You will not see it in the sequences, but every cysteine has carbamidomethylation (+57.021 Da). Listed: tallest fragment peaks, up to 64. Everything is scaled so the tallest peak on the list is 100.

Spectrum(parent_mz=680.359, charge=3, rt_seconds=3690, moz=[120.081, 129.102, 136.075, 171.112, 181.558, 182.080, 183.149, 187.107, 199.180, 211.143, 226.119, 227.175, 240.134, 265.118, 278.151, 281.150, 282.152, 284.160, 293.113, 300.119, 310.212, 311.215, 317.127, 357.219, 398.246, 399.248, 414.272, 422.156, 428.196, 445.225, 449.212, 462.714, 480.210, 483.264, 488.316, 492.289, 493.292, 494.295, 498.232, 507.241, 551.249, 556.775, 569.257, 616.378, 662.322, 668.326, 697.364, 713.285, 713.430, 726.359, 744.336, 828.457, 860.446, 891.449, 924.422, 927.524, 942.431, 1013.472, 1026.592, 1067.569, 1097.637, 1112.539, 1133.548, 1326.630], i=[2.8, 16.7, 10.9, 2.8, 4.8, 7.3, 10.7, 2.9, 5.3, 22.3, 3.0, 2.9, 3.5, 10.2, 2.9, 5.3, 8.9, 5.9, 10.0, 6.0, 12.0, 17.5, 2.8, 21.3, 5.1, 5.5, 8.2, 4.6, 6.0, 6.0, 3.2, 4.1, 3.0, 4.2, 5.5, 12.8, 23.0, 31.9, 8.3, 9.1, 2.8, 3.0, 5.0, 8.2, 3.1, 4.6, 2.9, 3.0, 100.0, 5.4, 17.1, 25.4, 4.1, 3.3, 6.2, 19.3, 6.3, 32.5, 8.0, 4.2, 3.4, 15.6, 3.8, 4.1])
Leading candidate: KMGQPSDPTAVVDPQTRVL, probability 0.99
Modifications: none | Molecular formula: C87H147N25O29S | Monoisotopic mass: 2038.0517 Da | Matched intensity: 53% | Cleavages seen: 9 of 18 | Protein: Choline dehydrogenase, mitochondrial (CHDH, Q8NE62) | Residues: 517-535 | Residues whose order the peaks leave open: K1-Q4, P5-D7, P8-T9, T16-L19
Explained peaks: 488.316 y4; 616.378 y5; 713.430 y6; 357.219 y6^2+; 828.457 y7; 927.524 y8; 1026.592 y9; 1097.637 y10; 445.225 b4; 744.336 b7; 942.431 b9; 1013.472 b10; 507.241 b10^2+; 1112.539 b11; 556.775 b11^2+; 1326.630 b13; 697.364 y13-NH3^2+; 428.196 b4-NH3; 924.422 b9-H2O; 462.714 b9-H2O^2+; 498.232 b10-H2O^2+; 171.112 internal AV; 226.119 internal QP; 300.119 internal PSD; 317.127 internal MGQ; 483.264 internal PQTR; 569.257 internal PSDPTA

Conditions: The sample material stems from Homo sapiens. The enzyme used for digestion was chymotrypsin. Mass spectrometer: Orbitrap Eclipse. Fragmentation method: HCD.